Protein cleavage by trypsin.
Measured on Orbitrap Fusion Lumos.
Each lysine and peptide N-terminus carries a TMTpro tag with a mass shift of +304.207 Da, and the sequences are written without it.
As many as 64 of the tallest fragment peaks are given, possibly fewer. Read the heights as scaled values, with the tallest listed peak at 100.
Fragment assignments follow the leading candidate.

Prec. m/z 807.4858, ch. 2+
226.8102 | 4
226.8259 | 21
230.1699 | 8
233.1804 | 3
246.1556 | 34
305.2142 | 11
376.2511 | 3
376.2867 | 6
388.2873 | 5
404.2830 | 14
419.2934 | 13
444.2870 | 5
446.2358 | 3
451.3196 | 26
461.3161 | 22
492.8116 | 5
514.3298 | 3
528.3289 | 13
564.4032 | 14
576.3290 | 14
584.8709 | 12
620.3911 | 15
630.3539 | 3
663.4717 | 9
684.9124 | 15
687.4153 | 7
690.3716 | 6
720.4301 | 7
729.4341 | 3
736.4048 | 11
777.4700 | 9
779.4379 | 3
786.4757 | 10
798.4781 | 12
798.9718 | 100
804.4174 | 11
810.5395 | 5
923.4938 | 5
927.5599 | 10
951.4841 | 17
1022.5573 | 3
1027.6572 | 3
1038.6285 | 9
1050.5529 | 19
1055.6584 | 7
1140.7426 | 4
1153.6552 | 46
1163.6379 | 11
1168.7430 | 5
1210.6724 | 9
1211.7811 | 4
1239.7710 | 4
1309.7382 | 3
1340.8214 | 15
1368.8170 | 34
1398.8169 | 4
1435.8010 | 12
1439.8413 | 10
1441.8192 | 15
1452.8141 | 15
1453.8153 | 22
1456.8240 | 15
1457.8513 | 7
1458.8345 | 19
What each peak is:
  246.1556 y2+ +AR
  446.2358 y4+ +AE
  630.3539 y6+ +AI
  927.5599 y9+ +IIA
  1153.6552 y11+ +PE
  461.3161 b1+ +R
  687.4153 b3+ +PE
  492.8116 b6++ +IIA
  1055.6584 b7+ +A
  528.3289 b7++
  1168.7430 b8+ +I
  584.8709 b8++
  1239.7710 b9+ +A
  620.3911 b9++
  1368.8170 b10+ +E
  684.9124 b10++
  1439.8413 b11+ +A
  720.4301 b11++
  1038.6285 b7-NH3+
  1027.6572 a7+
  1140.7426 a8+
  1211.7811 a9+
  1340.8214 a10+
  798.4781 p-H2O++
  798.9718 p-NH3++
  305.2142 whole tag
Proposed peptides: {"RPEIIAAIAEAR": "very high"}
Modified residues: only the fixed ones; Chemical formula: C65[13C]7H125N19[15N]2O20; Theoretical neutral mass: 1612.9585 Da; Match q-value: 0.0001; Stretches of unproven order: P2-E3, I4-A6